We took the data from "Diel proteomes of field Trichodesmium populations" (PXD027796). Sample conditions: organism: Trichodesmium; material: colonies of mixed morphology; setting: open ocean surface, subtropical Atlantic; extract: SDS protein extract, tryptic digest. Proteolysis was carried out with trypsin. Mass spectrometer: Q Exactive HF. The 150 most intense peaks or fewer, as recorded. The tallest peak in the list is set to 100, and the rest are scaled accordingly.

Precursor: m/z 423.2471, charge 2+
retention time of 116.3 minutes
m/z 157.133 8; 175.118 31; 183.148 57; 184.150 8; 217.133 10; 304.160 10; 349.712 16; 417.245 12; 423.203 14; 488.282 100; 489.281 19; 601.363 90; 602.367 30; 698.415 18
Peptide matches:
1. FPIAIER | 40%
2. FPIALER | 40%
3. FPLALER | 15%
Neutral mass: 844.480 Da
Marked peaks, taking the likeliest candidate: 175.118 -> y1, 217.133 -> a2, 304.160 -> y2, 349.712 -> y6^2, 417.245 -> y3, 488.282 -> y4, 489.281 -> y4 isotope, 601.363 -> y5, 602.367 -> y5 isotope, 698.415 -> y6